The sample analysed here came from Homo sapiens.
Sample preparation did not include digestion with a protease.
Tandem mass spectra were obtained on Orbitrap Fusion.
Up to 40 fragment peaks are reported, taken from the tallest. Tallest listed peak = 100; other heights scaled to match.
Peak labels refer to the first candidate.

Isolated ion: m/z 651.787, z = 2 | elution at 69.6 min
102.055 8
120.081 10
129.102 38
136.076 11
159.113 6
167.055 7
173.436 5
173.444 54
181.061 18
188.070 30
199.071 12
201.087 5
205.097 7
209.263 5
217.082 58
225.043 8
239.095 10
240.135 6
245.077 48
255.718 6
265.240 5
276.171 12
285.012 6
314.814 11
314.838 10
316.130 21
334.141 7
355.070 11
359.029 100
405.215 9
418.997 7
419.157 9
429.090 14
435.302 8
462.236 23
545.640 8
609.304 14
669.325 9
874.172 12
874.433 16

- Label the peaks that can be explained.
  205.097	y1
334.141	y2
462.236	y3
609.304	y4
245.077	b2
316.130	y2-H2O
217.082	a2
405.215	internal-FKE
102.055	immonium E
120.081	immonium F
136.076	immonium Y

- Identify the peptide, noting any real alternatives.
  DEANTYFKEW 99%